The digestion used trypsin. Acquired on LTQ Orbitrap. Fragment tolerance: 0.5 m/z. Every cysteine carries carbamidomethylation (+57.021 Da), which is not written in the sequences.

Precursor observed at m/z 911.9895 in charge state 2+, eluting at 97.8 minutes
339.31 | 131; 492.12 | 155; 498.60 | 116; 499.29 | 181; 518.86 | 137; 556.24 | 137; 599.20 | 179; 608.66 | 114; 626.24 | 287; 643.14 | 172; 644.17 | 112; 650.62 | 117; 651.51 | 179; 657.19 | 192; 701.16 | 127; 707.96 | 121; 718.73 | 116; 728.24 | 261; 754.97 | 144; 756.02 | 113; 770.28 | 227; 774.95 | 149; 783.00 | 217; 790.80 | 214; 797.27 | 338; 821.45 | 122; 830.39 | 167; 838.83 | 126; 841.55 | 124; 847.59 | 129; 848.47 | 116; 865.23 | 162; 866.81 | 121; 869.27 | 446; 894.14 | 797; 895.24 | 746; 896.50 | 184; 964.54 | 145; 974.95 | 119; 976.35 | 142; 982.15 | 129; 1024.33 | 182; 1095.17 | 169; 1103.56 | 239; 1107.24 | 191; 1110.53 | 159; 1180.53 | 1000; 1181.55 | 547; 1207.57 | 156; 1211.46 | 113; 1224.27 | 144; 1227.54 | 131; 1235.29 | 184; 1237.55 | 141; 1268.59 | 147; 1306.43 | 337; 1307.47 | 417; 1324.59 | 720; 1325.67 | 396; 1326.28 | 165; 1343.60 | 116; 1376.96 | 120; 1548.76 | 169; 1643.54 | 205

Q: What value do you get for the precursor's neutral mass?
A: Multiplying (m/z − 1.00728) by 2 gives a neutral mass of 1821.964 Da.

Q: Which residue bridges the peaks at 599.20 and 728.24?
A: A difference of 129.04 is observed; it matches glutamate (E), residue mass 129.04.

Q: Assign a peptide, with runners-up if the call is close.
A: DAQLAGSPELLEFLGTR[Label:13C(6)] [99%]

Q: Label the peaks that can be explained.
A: [(556.24, "b6"), (599.20, "y5"), (626.24, "b7-NH3"), (643.14, "b7"), (728.24, "y6"), (754.97, "y14^2"), (869.27, "b9"), (1180.53, "y10"), (1181.55, "y10+i"), (1324.59, "y12"), (1325.67, "y12+i"), (1343.60, "a13")]